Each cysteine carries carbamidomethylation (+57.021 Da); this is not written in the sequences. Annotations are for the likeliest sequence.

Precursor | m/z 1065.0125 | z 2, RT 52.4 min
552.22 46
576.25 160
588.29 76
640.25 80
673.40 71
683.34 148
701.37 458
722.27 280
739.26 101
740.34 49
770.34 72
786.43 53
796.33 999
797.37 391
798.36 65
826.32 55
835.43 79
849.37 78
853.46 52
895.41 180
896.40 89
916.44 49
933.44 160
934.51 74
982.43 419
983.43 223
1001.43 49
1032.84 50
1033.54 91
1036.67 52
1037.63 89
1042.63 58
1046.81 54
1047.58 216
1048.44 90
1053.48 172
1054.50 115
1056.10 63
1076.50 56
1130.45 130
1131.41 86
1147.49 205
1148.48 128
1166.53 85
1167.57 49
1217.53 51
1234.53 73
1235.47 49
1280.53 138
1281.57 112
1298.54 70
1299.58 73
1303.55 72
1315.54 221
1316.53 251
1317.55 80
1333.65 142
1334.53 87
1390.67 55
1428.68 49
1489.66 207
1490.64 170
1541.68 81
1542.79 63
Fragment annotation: 722.27: y6-17 | 1489.66: b13 | 1490.64: b13+i | 1280.53: y11 | 1281.57: y11+i | 739.26: y6 | 1541.68: y13 | 640.25: y5 | 849.37: b7 | 588.29: b5 | 1303.55: b11 | 1056.10: parent-18^2 | 1542.79: y13+i | 1390.67: b12 | 826.32: y7 | 740.34: y6+i
Candidates, best first: {"DVMLENFRNLASVGYQLC": "strong"}
Modifications: only the fixed ones; Monoisotopic mass: 2128.0081 Da; Intensity explained: 20%; Cleavages seen: 5 of 17; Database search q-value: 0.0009; Neutral mass: 2128.010 Da

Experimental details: Fragment spectra were generated by CID and measured on Orbitrap Fusion ETD. Fragments were measured at unit resolution, so match them within 0.5 m/z. The peptides are synthetic standards.